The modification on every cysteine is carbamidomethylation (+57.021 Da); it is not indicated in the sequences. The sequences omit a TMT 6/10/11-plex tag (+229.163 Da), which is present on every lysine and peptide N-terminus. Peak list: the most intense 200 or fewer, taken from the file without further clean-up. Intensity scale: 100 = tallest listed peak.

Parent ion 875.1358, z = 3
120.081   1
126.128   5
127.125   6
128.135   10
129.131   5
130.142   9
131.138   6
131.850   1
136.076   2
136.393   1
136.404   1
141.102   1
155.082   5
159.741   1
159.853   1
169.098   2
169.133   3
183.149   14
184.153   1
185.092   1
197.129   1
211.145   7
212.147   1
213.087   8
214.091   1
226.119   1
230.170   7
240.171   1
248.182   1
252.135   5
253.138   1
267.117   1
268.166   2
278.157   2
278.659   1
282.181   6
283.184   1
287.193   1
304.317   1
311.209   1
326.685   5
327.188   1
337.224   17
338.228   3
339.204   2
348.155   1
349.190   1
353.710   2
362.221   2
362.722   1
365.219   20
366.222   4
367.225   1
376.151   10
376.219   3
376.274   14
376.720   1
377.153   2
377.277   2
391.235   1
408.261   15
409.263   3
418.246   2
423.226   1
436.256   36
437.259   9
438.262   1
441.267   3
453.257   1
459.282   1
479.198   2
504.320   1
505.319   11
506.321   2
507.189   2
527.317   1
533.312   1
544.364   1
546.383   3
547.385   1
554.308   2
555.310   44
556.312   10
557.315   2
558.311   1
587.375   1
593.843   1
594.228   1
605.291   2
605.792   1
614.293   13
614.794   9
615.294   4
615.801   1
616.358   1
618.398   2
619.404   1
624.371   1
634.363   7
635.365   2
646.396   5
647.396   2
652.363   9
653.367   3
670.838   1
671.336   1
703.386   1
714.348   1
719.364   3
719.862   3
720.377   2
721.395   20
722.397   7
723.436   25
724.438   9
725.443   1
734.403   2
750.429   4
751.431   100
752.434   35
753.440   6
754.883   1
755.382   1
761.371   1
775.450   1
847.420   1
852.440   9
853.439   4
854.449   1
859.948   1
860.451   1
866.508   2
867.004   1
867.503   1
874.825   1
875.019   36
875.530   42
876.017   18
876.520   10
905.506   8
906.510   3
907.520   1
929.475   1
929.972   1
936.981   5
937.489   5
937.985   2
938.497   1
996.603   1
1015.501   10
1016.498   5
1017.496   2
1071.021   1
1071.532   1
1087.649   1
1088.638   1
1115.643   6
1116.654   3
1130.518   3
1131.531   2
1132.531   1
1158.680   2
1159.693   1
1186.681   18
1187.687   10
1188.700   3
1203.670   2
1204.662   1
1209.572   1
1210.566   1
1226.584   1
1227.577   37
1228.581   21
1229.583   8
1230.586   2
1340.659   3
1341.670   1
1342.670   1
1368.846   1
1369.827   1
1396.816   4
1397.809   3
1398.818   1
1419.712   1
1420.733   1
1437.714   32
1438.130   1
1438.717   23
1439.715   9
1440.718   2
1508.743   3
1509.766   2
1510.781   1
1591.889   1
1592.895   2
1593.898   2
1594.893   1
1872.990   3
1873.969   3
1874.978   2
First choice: GPGNPVPGPLAPLPDYMSEEK
Chance of being right: 0.99
Could also be: n/a
Monoisotopic mass: 2622.3769 Da
Mass error: +3.3 ppm
Share of listed intensity explained: 76%
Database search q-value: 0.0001
Protein match: Pre-mRNA-processing-splicing factor 8 (Prpf8, G3V6H2)
Residues: 9-29
Stretches of unproven order: P2-G3, P7-G8, P9-L10
Peaks accounted for:
b6 751.431
b4 555.310
y8 1227.577
PGPLA internal 436.256
b6 M+1 752.434
y10 1437.714
a6 723.436
y10 M+1 1438.717
y8 M+1 1228.581
y4 721.395
PGPL internal 365.219
b11 1186.681
PL-28 internal 183.149
y1 376.274
y8^2+ 614.293
y2 505.319
y6 1015.501
b11 M+1 1187.687
b4 M+1 556.312
PDY internal 376.151
reporter 128.135
y10 M+2 1439.715
b5 652.363
reporter 130.142
y8^2+ M+1 614.794
y5 852.440
a6 M+1 724.438
PGPLA internal M+1 437.259
PD internal 213.087
y8 M+2 1229.583
b8 905.506
PL internal 211.145
y3 634.363
whole tag 230.170
y4 M+1 722.397
b6 M+2 753.440
PLA internal 282.181
reporter 127.125
b10 1115.643
reporter 131.138
reporter 126.128
PGP internal 252.135
PG internal 155.082
y15^2+ 936.981
y6 M+1 1016.498
reporter 129.131
y15^2+ M+1 937.489
y5 M+1 853.439
b13 1396.816
y8^2+ M+2 615.294
PGPL internal M+1 366.222
y7 1130.518
b8 M+1 906.510
y10^2+ 719.364
PV-28 internal 169.133
b10 M+1 1116.654
y9 1340.659
b5 M+1 653.367
y10^2+ M+1 719.862
b11 M+2 1188.700
b3 441.267
y11 1508.743
b13 M+1 1397.809
y10 M+3 1440.718
Y immonium 136.076
AP internal 169.098
y2 M+1 506.321
y15^2+ M+2 937.985
y1 M+1 377.277
PDYM internal 507.189
a11 1158.680
y8 M+3 1230.586
GPLA internal 339.204
y8-18^2+ 605.291
b4 M+2 557.315
y3 M+1 635.365
b6-17 734.403
y6 M+2 1017.496
GPL internal 268.166
y7 M+1 1131.531
y8-18^2+ M+1 605.792
b1 287.193
a4 527.317
PD-28 internal 185.092
PGPLA internal M+2 438.262
y8-18 1209.572
a6 M+2 725.443
a10 1087.649
y11^2+ M+1 755.382
y4-18 703.386
y11^2+ 754.883
PL-28 internal M+1 184.153
y8^2+ M+3 615.801
y9 M+1 1341.670
a11 M+1 1159.693
b13 M+2 1398.818
PGPLAP internal 533.312
y10-18 1419.712
y13^2+ M+1 860.451
PLA internal M+1 283.184
PD internal M+1 214.091
y7 M+2 1132.531
PL internal M+1 212.147
PLPD internal 423.226
y13^2+ 859.948
b8 M+2 907.520
y8-18 M+1 1210.566
y9^2+ 670.838
PDYMS internal 594.228
AP-28 internal 141.102
y9 M+2 1342.670
PGPL internal M+2 367.225
PV internal 197.129
y5 M+2 854.449
PGP internal M+1 253.138
a5 624.371

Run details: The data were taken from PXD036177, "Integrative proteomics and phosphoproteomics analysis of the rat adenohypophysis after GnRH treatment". Biological source: Rattus norvegicus. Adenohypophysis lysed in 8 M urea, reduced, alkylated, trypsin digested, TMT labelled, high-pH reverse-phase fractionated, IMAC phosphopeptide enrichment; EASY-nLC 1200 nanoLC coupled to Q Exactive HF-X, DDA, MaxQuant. Conditions of this sample: material: adenohypophysis; multiplexed conditions: negative control and GnRH (gonadorelin) treated. Proteolytic enzyme: trypsin. The fragmentation method was HCD.